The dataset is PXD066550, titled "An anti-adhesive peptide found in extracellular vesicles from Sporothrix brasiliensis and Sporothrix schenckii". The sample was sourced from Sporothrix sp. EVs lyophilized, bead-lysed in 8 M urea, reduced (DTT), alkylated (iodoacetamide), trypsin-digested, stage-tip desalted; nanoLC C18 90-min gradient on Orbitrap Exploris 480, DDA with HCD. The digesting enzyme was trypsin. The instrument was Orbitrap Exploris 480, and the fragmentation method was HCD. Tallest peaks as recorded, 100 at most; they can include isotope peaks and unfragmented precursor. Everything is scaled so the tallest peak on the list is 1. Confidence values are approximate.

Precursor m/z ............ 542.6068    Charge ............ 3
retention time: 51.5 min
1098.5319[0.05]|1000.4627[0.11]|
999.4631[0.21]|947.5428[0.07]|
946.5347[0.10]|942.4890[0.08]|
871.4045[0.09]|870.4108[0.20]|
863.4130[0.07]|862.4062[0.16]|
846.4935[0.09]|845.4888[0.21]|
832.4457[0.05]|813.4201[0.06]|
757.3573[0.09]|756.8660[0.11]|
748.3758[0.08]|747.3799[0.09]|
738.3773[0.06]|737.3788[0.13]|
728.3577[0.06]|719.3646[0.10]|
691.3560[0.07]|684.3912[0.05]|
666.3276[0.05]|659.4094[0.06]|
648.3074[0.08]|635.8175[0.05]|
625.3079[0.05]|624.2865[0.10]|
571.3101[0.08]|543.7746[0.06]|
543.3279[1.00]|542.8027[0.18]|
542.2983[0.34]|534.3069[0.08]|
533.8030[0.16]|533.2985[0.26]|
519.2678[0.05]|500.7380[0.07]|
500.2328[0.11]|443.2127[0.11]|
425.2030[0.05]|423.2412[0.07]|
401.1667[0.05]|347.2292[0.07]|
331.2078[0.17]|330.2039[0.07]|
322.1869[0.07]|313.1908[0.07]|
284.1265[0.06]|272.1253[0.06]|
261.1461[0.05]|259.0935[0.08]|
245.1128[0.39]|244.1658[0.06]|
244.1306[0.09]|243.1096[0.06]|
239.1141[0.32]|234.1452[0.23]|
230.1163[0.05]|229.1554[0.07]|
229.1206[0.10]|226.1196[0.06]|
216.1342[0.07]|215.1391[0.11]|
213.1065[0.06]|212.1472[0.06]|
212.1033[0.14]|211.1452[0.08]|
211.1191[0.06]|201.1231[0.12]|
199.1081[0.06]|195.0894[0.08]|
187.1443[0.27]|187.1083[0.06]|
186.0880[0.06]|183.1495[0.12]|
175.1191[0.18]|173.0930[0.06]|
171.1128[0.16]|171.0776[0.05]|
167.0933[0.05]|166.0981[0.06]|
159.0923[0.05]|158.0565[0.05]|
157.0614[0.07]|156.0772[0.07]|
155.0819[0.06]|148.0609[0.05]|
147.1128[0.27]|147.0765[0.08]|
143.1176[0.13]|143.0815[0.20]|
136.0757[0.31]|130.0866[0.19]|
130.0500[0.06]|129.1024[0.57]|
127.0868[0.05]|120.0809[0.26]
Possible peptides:
- LGGQATVHDVEGTWR: 0.99
Mods: none
Formula: C70H108N22O23
Monoisotopic mass: 1624.7958 Da
Mass error: +1.7 ppm
Bond coverage: 10 of 14
Neutral mass: 1624.799 Da
Order not shown by the fragments: G3-Q4, A5-T6, G12-W14
Peak annotations:
ion	m/z
y1	175.1191
y4	519.2678
y5	648.3074
y6	747.3799
y7	862.4062
y8	999.4631
y8++	500.2328
y9	1098.5319
y11++	635.8175
y13++	728.3577
y14++	756.8660
b2	171.1128
a2	143.1176
immonium W	159.0923
y8++ iso1	500.7380
y7 iso1	863.4130
y8 iso1	1000.4627